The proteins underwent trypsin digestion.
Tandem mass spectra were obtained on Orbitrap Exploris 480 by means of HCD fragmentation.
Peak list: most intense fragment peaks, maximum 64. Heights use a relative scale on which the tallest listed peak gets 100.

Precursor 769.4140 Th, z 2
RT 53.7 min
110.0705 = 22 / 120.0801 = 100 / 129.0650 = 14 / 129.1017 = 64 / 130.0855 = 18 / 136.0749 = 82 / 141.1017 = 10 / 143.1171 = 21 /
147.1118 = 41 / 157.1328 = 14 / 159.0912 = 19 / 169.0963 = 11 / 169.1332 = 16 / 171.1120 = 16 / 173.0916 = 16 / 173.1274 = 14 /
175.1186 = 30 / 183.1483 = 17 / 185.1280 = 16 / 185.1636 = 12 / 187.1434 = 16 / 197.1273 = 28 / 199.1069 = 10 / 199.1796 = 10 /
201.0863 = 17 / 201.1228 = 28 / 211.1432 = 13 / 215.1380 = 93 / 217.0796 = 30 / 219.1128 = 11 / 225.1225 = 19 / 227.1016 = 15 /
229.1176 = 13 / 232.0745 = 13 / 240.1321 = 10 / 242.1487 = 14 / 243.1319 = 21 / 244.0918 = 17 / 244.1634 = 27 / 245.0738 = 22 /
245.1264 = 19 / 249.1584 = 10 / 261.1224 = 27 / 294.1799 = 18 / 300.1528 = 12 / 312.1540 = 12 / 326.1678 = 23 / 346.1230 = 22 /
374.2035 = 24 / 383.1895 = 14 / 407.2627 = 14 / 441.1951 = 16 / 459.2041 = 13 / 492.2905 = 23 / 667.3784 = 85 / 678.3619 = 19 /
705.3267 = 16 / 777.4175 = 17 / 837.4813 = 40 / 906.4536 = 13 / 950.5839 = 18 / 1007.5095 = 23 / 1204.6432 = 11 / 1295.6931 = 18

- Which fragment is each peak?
  147.1118 is y1, 294.1799 is y2, 407.2627 is y3, 667.3784 is y5, 837.4813 is y7, 1295.6931 is y11, 243.1319 is b2, 459.2041 is b4, 129.1017 is y1-H2O, 130.0855 is y1-NH3, 225.1225 is b2-H2O, 326.1678 is b3-H2O, 441.1951 is b4-H2O, 215.1380 is a2, 143.1171 is internal LG-CO, 171.1120 is internal LG, 183.1483 is internal IP-CO, 211.1432 is internal IP, 217.0796 is internal TD, 245.0738 is internal DE, 261.1224 is internal PY, 300.1528 is internal ELG, 346.1230 is internal TDE, 374.2035 is internal IPY, 120.0801 is immonium F, 136.0749 is immonium Y

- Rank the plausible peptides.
  - EITDELGIPYLFK (confidence 99%)

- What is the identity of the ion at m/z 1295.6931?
  m/z 1295.6931 is assigned as y11, that is, the last 11 residues (TDELGIPYLFK), charge 1+.

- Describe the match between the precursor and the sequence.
  The m/z calculates to 769.4111, so the error is +3.8 ppm.

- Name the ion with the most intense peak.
  At m/z 120.0801 the ion is immonium F, which denotes the immonium ion of phenylalanine.

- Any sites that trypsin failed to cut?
  Missed cleavages: none.